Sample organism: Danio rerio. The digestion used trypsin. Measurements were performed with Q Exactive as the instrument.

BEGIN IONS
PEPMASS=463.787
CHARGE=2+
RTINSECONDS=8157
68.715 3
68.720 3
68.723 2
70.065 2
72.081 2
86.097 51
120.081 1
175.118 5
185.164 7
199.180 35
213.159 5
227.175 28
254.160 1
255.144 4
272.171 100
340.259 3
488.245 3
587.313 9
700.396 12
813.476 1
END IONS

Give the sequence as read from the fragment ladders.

Precursor m/z = 463.787, charge = 2+, neutral mass = 925.559 Da.

Reading the y ions from the C-terminus, with water plus a proton (19.018) as the start:
y1 175.118: +156.100 = R
y2 272.171: +97.053 = P
y4 488.245: +216.074 = a mass that would fit D + T, or E + S
y5 587.313: +99.068 = V
y6 700.396: +113.083 = L/I
y7 813.476: +113.080 = L/I
Intact peptide (MH+) less the final y ion: 113.09 = L/I

b series | from N-terminus | start H+ (1.007):
b2 227.175: +226.168 = a mass that would fit L/I + L/I
b3 340.259: +113.084 = L/I

Putting the steps together: LLLV[gap 216.074]PR. This is not a full sequence. Leu and Ile weigh the same, so both are written L.

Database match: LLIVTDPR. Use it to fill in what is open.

- TD: calculated 216.075, observed 216.074
Its calculated mass is 925.560 Da, and the precursor gives 925.559.

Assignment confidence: 0.99
Assigned peaks: 70.065 -> Imm-P, 72.081 -> Imm-V, 86.097 -> Imm-L/I, 175.118 -> y1, 185.164 -> int(IV-CO), 199.180 -> a2, 213.159 -> int(IV), 227.175 -> b2, 254.160 -> y2-H2O, 255.144 -> y2-NH3, 272.171 -> y2, 340.259 -> b3, 488.245 -> y4, 587.313 -> y5, 700.396 -> y6, 813.476 -> y7